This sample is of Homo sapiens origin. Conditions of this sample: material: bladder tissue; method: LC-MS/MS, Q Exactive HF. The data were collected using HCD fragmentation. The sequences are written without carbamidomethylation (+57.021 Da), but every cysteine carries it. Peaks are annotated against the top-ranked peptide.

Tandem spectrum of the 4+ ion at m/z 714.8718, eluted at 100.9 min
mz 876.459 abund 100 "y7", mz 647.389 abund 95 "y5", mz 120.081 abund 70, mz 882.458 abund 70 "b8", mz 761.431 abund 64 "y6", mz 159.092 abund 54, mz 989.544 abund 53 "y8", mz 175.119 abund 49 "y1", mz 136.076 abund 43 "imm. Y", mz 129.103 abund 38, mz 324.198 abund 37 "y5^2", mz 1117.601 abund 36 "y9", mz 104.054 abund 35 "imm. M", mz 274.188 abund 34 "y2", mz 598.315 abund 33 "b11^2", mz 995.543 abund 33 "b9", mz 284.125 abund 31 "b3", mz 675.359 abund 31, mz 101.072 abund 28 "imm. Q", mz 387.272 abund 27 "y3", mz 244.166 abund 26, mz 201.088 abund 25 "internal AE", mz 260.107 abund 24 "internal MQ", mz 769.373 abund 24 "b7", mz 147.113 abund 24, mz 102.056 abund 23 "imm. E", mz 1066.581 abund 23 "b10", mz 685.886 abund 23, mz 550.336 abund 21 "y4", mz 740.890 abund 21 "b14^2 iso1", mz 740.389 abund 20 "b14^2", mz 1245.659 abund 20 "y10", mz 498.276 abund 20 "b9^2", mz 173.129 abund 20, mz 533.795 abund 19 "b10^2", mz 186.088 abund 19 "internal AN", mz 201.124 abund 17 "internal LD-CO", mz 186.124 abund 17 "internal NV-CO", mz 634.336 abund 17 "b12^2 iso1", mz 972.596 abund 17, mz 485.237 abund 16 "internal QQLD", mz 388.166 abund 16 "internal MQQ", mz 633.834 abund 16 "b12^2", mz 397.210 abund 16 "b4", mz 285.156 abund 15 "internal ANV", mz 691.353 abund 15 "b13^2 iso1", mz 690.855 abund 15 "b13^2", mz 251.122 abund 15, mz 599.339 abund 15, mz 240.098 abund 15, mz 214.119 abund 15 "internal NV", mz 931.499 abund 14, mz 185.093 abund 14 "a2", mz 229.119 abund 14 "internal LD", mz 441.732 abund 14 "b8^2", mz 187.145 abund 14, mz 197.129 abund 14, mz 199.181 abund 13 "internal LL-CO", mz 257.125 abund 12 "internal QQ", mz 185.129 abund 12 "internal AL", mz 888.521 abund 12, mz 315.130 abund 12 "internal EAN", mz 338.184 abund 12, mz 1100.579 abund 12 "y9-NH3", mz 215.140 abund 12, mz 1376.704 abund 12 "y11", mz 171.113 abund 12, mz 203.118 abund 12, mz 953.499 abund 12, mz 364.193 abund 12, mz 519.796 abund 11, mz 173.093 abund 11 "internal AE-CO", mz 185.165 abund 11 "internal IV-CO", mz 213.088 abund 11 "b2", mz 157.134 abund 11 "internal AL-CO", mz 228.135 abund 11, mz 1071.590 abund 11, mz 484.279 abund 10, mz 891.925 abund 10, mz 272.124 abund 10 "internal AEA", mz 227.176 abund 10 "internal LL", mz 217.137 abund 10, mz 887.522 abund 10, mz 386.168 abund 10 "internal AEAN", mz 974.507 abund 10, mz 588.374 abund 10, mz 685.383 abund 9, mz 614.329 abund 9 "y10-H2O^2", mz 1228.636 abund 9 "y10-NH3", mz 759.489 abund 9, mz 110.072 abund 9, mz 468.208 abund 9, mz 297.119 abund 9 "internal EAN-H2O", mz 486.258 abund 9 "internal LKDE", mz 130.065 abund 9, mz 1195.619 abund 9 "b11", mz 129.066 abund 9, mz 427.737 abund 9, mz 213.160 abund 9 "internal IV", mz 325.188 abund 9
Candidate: DPALKDELLAEANVMQQLDNPYIVR with an M+1 precursor
Confidence: 0.90
Mods: none; Formula: C125H203N33O41S; Share of listed intensity explained: 70%; Backbone bonds with an ion: 21 of 24; Source protein: Tyrosine-protein kinase SYK (SYK, P43405); Location: 410-434; Neutral mass: 2855.458 Da (M+1 peak)